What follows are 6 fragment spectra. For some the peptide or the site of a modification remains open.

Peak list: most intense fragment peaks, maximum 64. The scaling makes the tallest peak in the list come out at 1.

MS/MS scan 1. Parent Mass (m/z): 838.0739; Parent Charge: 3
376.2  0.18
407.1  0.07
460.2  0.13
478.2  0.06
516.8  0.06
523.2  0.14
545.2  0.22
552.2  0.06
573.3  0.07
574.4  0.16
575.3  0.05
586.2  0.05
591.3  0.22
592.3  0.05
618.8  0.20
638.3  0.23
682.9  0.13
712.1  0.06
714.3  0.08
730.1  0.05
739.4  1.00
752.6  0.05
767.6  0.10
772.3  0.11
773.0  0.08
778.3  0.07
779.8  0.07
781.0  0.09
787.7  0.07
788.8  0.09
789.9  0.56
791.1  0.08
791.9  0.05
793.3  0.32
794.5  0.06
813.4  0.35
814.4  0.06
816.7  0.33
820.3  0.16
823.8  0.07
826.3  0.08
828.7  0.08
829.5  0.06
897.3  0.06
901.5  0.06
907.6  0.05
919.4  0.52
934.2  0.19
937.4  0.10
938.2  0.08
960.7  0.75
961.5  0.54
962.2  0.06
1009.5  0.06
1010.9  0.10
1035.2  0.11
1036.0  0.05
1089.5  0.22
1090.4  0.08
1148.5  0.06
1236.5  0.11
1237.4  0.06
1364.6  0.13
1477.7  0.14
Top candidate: (+229.16)-ENIQVFEFQLTS(+79.97)EDM(+15.99)K(+229.16) (prob. 0.95)
Chemical formula: C102[13C]8H173N22[15N]2O38PS
Protein match: Aldo-keto reductase family 1 member C4 (AKR1C4, P17516)
Observed mass: 2511.200 Da
Interpreted peaks:
m/z 376.2: y1
m/z 523.2: y2
m/z 545.2: b7++
m/z 586.2: b3
m/z 618.8: b8++
m/z 638.3: y3
m/z 682.9: b9++
m/z 712.1: y9++
m/z 714.3: b4
m/z 739.4: b10++
m/z 781.0: b11-H2O++
m/z 789.9: b11++
m/z 813.4: b5
m/z 814.4: b5 isotope
m/z 934.2: y5
m/z 937.4: y6-H3PO4
m/z 1035.2: y6
m/z 1089.5: b7
m/z 1090.4: b7 isotope
m/z 1148.5: y7
m/z 1236.5: b8
m/z 1237.4: b8 isotope
m/z 1364.6: b9
m/z 1477.7: b10

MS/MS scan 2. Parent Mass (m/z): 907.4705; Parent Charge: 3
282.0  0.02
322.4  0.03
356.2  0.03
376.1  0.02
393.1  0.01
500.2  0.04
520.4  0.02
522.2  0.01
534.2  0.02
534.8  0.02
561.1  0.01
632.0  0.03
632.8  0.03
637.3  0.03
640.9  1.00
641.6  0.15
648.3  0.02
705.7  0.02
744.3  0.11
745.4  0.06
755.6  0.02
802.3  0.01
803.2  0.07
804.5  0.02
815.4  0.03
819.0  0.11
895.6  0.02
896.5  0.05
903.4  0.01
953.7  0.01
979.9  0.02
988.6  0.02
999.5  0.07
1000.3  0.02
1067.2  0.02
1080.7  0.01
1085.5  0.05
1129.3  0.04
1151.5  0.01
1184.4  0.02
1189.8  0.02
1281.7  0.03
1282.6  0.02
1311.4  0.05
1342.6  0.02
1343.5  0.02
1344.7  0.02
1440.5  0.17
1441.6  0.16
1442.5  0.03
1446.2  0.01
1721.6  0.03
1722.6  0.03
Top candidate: (+229.16)-IPSFFPS(+79.97)PEEPPSPSAPSIAK(+229.16) (prob. 0.55) or (+229.16)-IPS(+79.97)FFPSPEEPPSPSAPSIAK(+229.16) (prob. 0.35)
Localization is not certain.
Protein match: A-kinase anchor protein 13 (AKAP13, Q12802)
Observed mass: 2719.390 Da
Interpreted peaks, taking the likeliest candidate:
m/z 500.2: y8++
m/z 640.9: y11++
m/z 744.3: y5
m/z 745.4: y5 isotope
m/z 803.2: b5-H2O
m/z 815.4: y6
m/z 979.9: b16-H2O++
m/z 988.6: b17-H3PO4++
m/z 999.5: y8
m/z 1000.3: y8 isotope
m/z 1085.5: b7
m/z 1189.8: y20++
m/z 1311.4: b9
m/z 1342.6: b10-H3PO4
m/z 1343.5: b10-H3PO4 isotope
m/z 1440.5: b10
m/z 1441.6: b10 isotope
m/z 1721.6: b13
m/z 1722.6: b13 isotope

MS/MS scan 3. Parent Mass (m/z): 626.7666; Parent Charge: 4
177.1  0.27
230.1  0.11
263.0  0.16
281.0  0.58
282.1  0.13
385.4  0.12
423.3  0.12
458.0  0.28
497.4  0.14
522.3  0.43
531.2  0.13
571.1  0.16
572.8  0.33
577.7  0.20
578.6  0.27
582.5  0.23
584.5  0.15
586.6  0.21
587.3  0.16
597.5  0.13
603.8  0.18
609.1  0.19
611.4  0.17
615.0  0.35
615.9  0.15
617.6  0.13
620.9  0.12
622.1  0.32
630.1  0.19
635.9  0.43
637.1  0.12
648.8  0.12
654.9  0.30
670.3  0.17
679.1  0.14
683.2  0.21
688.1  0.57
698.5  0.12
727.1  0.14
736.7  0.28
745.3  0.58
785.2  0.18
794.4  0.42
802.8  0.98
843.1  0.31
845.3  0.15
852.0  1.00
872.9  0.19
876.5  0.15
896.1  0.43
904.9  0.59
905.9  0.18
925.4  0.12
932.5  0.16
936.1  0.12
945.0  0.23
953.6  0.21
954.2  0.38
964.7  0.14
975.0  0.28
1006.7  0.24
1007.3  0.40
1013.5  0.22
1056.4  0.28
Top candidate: (+229.16)-K(+229.16)EES(+79.97)EESDDDM(+15.99)GFGLFD (prob. 0.95)
Chemical formula: C97[13C]8H157N20[15N]2O44PS
Observed mass: 2503.037 Da
Interpreted peaks:
m/z 263.0: y2-H2O
m/z 281.0: y2
m/z 423.3: b3++
m/z 458.0: b4-H3PO4++
m/z 522.3: b5-H3PO4++
m/z 635.9: b6++
m/z 688.1: b8-H3PO4++
m/z 736.7: b8++
m/z 745.3: b9-H3PO4++
m/z 794.4: b9++
m/z 802.8: b10-H3PO4++
m/z 852.0: b10++
m/z 876.5: b11-H3PO4++
m/z 904.9: b12-H3PO4++
m/z 925.4: b11++
m/z 945.0: b12-H2O++
m/z 954.2: b12++
m/z 1007.3: b14-H3PO4++
m/z 1056.4: b14++

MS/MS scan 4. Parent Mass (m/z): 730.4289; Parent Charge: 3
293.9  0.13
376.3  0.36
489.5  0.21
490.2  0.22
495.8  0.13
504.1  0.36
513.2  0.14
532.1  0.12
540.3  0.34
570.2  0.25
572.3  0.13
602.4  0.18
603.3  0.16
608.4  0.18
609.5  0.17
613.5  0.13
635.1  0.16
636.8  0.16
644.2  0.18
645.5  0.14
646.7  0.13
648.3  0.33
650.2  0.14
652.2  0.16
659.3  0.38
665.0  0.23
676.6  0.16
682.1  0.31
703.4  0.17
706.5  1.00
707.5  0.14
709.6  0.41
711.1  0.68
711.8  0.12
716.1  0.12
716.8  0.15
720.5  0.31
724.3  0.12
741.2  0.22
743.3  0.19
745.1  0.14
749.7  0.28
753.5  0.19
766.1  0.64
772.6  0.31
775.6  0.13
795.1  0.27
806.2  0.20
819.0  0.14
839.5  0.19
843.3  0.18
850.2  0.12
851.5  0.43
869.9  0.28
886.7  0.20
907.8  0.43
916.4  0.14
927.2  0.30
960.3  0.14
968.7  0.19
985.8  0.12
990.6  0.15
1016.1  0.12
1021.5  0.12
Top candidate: (+229.16)-SALSGHLET(+79.97)VILGLLK(+229.16) (prob. 0.65) or (+229.16)-SALS(+79.97)GHLETVILGLLK(+229.16) (prob. 0.25)
Localization is not certain.
Observed mass: 2188.265 Da
Interpreted peaks, taking the likeliest candidate:
m/z 376.3: y1
m/z 489.5: y2
m/z 504.1: b8-H2O++
m/z 602.4: y3
m/z 645.5: b5
m/z 648.3: y9++
m/z 659.3: y4
m/z 709.6: b11++
m/z 766.1: b12++
m/z 772.6: y5
m/z 907.8: b15++

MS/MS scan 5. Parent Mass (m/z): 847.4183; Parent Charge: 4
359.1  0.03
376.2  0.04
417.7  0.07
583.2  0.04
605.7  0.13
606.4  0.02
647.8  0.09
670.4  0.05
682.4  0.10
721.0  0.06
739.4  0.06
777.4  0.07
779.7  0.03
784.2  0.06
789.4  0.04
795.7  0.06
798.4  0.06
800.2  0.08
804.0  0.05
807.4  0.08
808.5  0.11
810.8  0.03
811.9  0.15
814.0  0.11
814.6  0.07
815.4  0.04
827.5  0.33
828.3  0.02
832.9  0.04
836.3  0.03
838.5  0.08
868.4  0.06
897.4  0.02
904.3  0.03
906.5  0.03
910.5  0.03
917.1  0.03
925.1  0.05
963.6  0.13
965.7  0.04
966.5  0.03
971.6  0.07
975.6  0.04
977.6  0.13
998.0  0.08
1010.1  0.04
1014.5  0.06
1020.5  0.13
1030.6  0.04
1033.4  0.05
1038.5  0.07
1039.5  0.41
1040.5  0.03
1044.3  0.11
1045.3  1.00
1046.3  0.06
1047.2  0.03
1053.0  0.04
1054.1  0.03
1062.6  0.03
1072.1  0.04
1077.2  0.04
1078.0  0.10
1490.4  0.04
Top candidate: (+229.16)-ETTC(+57.02)SK(+229.16)ES(+79.97)NEELTESC(+57.02)ETK(+229.16)K(+229.16) (prob. 0.95)
Chemical formula: C125[13C]16H237N30[15N]4O54PS2
Protein match: Kininogen-1 (KNG1, P01042)
Observed mass: 3385.644 Da
Interpreted peaks:
m/z 376.2: y1
m/z 605.7: y6++
m/z 647.8: b7++
m/z 670.4: y7++
m/z 682.4: b8-H3PO4++
m/z 739.4: b9-H3PO4++
m/z 804.0: b10-H3PO4++
m/z 808.5: b5
m/z 868.4: b11-H3PO4++
m/z 906.5: y11++
m/z 925.1: b12-H3PO4++
m/z 963.6: y4 or y12++
m/z 975.6: b13-H3PO4++
m/z 977.6: y19-H3PO4+++
m/z 998.0: y13-H3PO4++
m/z 1062.6: y14-H3PO4++

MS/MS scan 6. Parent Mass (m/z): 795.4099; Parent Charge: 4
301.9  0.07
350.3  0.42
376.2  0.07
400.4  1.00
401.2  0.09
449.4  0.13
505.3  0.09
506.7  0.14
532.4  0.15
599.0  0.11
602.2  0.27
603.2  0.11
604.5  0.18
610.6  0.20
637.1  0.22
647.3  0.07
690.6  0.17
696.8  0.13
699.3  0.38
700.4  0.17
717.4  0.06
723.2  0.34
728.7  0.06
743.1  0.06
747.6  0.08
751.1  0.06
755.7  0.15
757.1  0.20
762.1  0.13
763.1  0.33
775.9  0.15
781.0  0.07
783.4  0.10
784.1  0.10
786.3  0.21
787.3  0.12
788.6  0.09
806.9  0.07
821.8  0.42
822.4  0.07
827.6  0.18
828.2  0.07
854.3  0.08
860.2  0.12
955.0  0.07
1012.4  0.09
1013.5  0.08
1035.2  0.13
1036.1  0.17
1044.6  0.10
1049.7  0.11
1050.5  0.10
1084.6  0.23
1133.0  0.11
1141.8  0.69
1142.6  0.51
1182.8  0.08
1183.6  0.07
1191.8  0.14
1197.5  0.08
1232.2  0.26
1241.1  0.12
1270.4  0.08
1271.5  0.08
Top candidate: (+229.16)-EK(+229.16)T(+79.97)PSPK(+229.16)EEDEEPESPPEK(+229.16) (prob. 0.70) or (+229.16)-EK(+229.16)TPS(+79.97)PK(+229.16)EEDEEPESPPEK(+229.16) (prob. 0.30)
Localization is not certain.
Protein match: Nuclear ubiquitous casein and cyclin-dependent kinase substrate 1 (NUCKS1, Q9H1E3)
Observed mass: 3177.610 Da
Interpreted peaks, taking the likeliest candidate:
m/z 301.9: y3++
m/z 350.3: y4++
m/z 376.2: y1
m/z 400.4: b3-H3PO4++
m/z 505.3: y2
m/z 506.7: y7++
m/z 602.2: y3
m/z 603.2: y3 isotope
m/z 637.1: b10+++
m/z 647.3: b11-H3PO4+++
m/z 699.3: y4
m/z 700.4: y4 isotope
m/z 784.1: b8-H3PO4++
m/z 786.3: y5
m/z 787.3: y5 isotope
m/z 822.4: y12++
m/z 955.0: b10++
m/z 1012.4: y7
m/z 1035.2: b12-H3PO4++
m/z 1049.7: y14++
m/z 1141.8: y16++
m/z 1191.8: b15-H3PO4++
m/z 1197.5: b14++
m/z 1270.4: y9

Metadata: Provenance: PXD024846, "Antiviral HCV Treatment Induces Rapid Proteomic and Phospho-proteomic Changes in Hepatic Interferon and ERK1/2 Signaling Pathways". The sample comes from Homo sapiens. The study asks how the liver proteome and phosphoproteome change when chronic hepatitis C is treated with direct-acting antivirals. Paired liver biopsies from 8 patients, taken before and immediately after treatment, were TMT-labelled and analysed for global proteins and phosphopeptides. The data come from Orbitrap Fusion. Expect fragment mass errors of up to 0.5 m/z.